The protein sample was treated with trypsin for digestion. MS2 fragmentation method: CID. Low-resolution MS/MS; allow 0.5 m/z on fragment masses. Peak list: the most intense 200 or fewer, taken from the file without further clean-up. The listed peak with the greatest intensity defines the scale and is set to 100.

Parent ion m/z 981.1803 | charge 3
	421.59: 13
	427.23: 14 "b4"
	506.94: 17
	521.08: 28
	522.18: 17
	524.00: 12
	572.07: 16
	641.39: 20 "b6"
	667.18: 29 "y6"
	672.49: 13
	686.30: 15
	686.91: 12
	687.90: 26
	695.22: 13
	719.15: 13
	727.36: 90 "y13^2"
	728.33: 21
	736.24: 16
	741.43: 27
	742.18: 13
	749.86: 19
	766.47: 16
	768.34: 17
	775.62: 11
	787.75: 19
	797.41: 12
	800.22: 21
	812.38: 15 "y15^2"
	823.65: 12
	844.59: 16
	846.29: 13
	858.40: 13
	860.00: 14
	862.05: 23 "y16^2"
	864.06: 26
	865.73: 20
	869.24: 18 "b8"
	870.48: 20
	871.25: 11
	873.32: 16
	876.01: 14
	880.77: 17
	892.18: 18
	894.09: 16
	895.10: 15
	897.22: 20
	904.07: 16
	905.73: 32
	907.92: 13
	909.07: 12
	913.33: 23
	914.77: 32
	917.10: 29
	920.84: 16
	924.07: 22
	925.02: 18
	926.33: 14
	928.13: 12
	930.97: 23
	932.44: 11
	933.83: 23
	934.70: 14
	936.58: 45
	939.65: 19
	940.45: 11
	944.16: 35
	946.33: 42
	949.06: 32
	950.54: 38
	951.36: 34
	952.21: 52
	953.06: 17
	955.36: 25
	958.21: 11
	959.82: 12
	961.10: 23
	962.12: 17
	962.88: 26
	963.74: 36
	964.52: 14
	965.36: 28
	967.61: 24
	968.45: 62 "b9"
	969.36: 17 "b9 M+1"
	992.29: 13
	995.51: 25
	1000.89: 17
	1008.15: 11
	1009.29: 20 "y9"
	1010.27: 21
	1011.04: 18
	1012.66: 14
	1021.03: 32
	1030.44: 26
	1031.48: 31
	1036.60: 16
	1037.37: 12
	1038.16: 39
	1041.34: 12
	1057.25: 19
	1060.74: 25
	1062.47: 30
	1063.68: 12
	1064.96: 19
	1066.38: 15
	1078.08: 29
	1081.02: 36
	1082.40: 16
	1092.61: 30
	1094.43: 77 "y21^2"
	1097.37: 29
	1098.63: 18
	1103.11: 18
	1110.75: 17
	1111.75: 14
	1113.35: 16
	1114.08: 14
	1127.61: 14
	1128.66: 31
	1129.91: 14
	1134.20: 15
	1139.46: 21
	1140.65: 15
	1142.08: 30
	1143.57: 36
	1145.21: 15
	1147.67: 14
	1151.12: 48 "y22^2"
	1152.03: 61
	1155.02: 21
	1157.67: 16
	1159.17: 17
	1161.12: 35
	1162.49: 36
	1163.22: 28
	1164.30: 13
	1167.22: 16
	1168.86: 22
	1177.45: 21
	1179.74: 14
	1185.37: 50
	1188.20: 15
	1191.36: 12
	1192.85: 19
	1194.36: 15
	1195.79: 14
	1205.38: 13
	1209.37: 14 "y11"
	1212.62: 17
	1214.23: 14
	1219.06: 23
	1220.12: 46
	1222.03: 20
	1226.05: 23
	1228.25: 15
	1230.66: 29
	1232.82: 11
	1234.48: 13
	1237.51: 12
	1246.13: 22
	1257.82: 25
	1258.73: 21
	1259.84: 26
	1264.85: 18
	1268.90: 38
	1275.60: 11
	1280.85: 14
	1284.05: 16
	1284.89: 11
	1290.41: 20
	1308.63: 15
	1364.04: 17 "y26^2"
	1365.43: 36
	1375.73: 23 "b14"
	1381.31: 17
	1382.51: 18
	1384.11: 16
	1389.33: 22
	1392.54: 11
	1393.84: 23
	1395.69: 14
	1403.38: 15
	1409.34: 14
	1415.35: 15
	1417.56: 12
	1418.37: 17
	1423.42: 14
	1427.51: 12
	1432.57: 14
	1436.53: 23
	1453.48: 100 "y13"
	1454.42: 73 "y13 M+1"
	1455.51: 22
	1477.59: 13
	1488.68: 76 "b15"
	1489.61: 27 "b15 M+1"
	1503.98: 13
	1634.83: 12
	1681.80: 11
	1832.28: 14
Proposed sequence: TIIVDVLDVPGPVGIPFLSDNLTNDSCK (prob. 90%)
Formula: C131H213N31O43S
Calculated monoisotopic mass: 2940.5154 Da
Mass error: +1.2 ppm
Backbone bonds with an ion: 13 of 27
Observed mass: 2940.519 Da
Residues the ladder does not order: T1-I2, I3-V4, D5-V6, P10-P12, P16-F17, L18-S19, D20-L22, T23-K28